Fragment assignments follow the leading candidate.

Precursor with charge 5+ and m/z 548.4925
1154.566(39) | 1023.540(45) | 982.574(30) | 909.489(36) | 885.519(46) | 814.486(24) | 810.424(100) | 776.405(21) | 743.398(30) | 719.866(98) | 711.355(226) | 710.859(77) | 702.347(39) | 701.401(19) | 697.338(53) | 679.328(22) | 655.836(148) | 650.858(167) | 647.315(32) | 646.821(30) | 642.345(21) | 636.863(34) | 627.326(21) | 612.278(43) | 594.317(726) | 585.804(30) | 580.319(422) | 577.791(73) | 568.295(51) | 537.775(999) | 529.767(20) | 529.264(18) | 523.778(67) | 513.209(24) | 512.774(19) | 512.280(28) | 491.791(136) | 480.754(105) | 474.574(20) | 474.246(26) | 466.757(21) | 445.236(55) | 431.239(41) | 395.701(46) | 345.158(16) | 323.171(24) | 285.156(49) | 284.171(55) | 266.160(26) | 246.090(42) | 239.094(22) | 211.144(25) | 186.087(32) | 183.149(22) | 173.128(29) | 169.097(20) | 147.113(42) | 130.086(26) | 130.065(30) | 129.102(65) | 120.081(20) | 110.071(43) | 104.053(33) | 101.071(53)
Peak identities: 147.11 = y1 | 284.17 = y2 | 431.24 = y3 | 568.30 = y4 | 697.34 = y5 | 810.42 = y6 | 909.49 = y7 | 1023.54 = y8 | 1154.57 = y9 | 577.79 = y9²⁺ | 627.33 = y10²⁺ | 655.84 = y11²⁺ | 719.87 = y12²⁺ | 776.41 = y13²⁺ | 395.70 = b6²⁺ | 445.24 = b7²⁺ | 480.75 = b8²⁺ | 537.78 = b9²⁺ | 594.32 = b10²⁺ | 650.86 = b11²⁺ | 743.40 = b13²⁺ | 129.10 = y1-H2O | 130.09 = y1-NH3 | 266.16 = y2-H2O | 679.33 = y5-H2O | 710.86 = y12-H2O²⁺ | 711.36 = y12-NH3²⁺ | 529.26 = b9-NH3²⁺ | 585.80 = b10-NH3²⁺ | 642.35 = b11-NH3²⁺ | 186.09 = internal AN | 246.09 = internal MN | 285.16 = internal VAN | 345.16 = internal VMN | 101.07 = immonium Q | 104.05 = immonium M | 110.07 = immonium H | 120.08 = immonium F | 529.77 = b9-NH3²⁺ iso1
Shortlist:
  RRQYGEVANLLQGVMNVLEHFHK, probability 99%
Chemical formula: C121H192N38O33S | Share of listed intensity explained: 75%

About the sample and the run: The sample was sourced from Homo sapiens. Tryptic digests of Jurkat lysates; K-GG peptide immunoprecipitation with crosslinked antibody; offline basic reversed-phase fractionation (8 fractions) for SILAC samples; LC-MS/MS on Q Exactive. Experimental condition: extract: K-GG peptide immunoprecipitation; dose: 15 mg protein input. Protease used: trypsin. Fragmentation by HCD.